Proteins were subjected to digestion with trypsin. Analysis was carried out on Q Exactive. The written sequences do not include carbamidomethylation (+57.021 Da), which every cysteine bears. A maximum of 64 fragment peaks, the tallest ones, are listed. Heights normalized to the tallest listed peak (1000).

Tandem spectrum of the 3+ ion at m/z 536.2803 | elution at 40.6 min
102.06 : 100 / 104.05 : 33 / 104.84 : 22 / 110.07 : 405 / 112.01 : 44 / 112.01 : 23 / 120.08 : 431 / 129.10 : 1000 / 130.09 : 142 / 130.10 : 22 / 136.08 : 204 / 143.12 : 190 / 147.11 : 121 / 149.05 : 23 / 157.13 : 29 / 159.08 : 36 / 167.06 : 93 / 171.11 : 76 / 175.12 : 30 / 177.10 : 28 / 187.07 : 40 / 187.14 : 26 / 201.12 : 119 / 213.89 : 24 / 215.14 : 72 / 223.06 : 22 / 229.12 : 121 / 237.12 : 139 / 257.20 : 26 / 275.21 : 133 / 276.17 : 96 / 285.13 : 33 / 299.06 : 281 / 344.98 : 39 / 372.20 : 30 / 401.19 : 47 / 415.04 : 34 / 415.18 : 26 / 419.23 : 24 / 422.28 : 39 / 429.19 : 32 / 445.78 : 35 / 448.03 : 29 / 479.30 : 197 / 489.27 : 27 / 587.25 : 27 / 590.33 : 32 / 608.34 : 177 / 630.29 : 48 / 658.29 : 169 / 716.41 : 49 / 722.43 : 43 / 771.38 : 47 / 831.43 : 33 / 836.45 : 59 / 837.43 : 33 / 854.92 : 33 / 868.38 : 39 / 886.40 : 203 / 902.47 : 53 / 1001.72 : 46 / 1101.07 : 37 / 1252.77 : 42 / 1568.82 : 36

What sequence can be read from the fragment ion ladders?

The precursor ion at m/z 536.2803 carries charge 3+, so its neutral mass is 1605.819 Da.

y series, C-terminal residue first, counted from water plus a proton (19.018):
y1 147.11: +128.09 = K
y2 275.21: +128.10 = K
y3 422.28: +147.07 = F
y4 479.30: +57.02 = G
y5 608.34: +129.04 = E
y7 836.45: +228.11 = a gap consistent with D + L/I, or E + V, or M + P
Gap from the last y ion to MH+: 770.38 = residues not identified by this step

From the N-terminus, the b series, with one proton (1.007) as its origin:
b ion 429.19: +428.18 = residues not identified by this step
b ion 587.25: +158.06 = a gap consistent with A + S, or G + T
b ion 658.29: +71.04 = A
b ion 771.38: +113.09 = L/I
b ion 886.40: +115.02 = D

b 886.40 plus y 608.34 differs from the neutral mass plus two protons by 113.09 = L/I

That gives <428.18><158.06>ALDLEGFKK; these steps do not settle the rest. L stands for leucine or isoleucine, which have the same mass.

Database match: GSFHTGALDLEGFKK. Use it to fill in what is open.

- GSFH: calculated 428.181, observed 428.18
- TG: calculated 158.069, observed 158.06
Peptide mass: 1605.815 Da (calculated).

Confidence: firm, 99%
Labelled peaks: {"y1": 147.11, "y2": 275.21, "y3": 422.28, "y4": 479.30, "y5": 608.34, "y7": 836.45, "b4": 429.19, "b6": 587.25, "b7": 658.29, "b8": 771.38, "b9": 886.40, "y1-H2O": 129.10, "y1-NH3": 130.09, "y2-H2O": 257.20, "y5-H2O": 590.33, "b9-H2O": 868.38, "a4": 401.19, "int. DLEG": 415.18, "imm. E": 102.06, "imm. H": 110.07, "imm. F": 120.08}